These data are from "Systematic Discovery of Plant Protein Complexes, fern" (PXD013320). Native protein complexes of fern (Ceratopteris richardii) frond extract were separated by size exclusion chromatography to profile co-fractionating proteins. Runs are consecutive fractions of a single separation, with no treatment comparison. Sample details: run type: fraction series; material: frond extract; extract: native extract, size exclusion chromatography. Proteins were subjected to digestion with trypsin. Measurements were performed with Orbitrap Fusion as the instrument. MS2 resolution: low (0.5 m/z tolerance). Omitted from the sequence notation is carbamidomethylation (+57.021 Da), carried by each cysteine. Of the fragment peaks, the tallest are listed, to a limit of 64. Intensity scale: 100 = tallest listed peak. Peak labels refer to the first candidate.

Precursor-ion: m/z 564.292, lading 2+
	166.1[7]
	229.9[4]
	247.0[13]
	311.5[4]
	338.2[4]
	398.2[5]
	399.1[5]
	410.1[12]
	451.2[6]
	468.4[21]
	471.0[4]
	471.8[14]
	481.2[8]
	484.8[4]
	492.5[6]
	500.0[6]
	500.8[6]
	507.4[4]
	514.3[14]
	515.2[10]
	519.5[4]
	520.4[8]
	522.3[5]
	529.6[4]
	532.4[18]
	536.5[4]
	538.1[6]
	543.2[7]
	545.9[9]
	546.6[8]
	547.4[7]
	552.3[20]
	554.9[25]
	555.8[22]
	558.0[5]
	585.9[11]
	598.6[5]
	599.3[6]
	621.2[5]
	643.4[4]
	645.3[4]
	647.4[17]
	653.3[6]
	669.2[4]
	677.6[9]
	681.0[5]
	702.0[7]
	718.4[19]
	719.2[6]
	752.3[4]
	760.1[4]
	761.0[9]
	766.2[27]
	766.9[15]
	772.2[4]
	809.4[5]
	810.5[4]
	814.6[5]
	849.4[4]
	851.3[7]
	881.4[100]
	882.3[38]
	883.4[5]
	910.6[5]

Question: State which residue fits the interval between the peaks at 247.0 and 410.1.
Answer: Subtraction gives 163.1, which matches the residue mass of tyrosine (Y) (163.1).

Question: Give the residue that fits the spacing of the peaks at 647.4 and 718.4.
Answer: It works out to 71.0, which fits alanine (A) (residue mass 71.0).

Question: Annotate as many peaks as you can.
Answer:
ion	m/z
y6+	647.4
y7+ +A	718.4
y8+ +Y	881.4
b2+ +VM[Oxidation]	247.0
b3+ +Y	410.1
b4+ +A	481.2
b7+ +SQL	809.4
y7+ M+1	719.2
y8+ M+1	882.3

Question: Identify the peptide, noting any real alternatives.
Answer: VM[Oxidation]YASQLTAK
Certainty: confident

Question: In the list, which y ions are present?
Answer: y6, y7 and y8.

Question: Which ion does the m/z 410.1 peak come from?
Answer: That peak, m/z 410.1, is b3+: the first 3 residues (VMY), charge 1+.